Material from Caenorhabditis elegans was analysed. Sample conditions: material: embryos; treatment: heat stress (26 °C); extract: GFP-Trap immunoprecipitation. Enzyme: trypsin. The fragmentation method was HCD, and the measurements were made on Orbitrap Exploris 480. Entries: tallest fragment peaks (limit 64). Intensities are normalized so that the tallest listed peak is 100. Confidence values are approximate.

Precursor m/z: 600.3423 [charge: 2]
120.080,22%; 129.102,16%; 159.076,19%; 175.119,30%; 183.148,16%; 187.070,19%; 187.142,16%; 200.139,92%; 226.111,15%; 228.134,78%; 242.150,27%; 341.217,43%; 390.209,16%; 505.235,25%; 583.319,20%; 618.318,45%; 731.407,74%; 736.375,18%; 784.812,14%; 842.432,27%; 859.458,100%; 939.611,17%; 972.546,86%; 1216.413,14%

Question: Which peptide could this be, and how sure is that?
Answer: NLLQLLDTNR - near certain, 99%

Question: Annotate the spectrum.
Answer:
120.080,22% unknown; 129.102,16% unknown; 159.076,19% unknown; 175.119,30% y1; 183.148,16% unknown; 187.070,19% unknown; 187.142,16% unknown; 200.139,92% a2; 226.111,15% unknown; 228.134,78% b2; 242.150,27% int(LQ); 341.217,43% b3; 390.209,16% y3; 505.235,25% y4; 583.319,20% unknown; 618.318,45% y5; 731.407,74% y6; 736.375,18% unknown; 784.812,14% unknown; 842.432,27% y7-NH3; 859.458,100% y7; 939.611,17% unknown; 972.546,86% y8; 1216.413,14% unknown

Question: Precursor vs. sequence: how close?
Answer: Error in ppm: +2.5 (calculated m/z 600.3408).